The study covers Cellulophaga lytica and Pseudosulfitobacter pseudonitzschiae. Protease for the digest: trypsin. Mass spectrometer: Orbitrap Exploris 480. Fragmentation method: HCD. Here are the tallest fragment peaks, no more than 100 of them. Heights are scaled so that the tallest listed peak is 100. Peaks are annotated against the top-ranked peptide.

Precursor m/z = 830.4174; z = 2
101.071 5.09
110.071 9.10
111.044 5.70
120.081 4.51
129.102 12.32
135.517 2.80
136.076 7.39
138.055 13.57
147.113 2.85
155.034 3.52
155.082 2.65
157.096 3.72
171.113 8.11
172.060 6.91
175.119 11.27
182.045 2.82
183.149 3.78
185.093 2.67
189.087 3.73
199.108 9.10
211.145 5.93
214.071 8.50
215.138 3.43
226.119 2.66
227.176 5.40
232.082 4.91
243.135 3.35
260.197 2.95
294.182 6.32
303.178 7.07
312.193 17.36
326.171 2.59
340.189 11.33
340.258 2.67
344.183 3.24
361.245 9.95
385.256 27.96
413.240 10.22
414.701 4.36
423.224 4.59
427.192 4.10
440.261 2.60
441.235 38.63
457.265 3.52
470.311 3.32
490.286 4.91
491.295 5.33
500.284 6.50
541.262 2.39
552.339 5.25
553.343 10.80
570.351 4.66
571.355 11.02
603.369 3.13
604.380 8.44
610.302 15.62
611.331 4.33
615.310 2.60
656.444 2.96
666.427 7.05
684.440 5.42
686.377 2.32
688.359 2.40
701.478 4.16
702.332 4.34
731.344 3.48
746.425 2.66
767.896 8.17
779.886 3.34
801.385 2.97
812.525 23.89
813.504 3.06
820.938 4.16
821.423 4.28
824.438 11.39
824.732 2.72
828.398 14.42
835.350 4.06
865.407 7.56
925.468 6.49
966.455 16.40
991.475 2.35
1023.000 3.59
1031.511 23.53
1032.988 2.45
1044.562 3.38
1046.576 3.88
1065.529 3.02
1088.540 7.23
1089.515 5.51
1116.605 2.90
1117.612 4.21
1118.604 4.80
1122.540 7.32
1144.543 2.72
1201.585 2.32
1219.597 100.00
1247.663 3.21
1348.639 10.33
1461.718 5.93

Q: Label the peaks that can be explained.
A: 175.119 (y1 +R) | 385.256 (y3 +PL) | 500.284 (y4 +D) | 615.310 (y5 +D) | 865.407 (y7 +YS) | 966.455 (y8 +T) | 1065.529 (y9 +V) | 1122.540 (y10 +G) | 1219.597 (y11 +P) | 610.302 (y11²⁺) | 1348.639 (y12 +E) | 1461.718 (y13 +L) | 779.886 (y14²⁺ +P) | 199.108 (b2 +TP) | 312.193 (b3 +L) | 441.235 (b4 +E) | 1201.585 (y11-H2O) | 294.182 (b3-H2O) | 423.224 (b4-H2O) | 171.113 (a2) | 413.240 (a4) | 129.102 (internal GV-CO) | 155.082 (internal PG) | 157.096 (internal GV) | 183.149 (internal PL-CO) | 211.145 (internal PL) | 215.138 (internal LE-CO) | 243.135 (internal LE) | 326.171 (internal DPL) | 340.189 (internal PLE) | 136.076 (Imm-Y)

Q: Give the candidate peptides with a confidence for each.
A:
1) TPLEPGVTYSDDPLR (almost certain, 99%)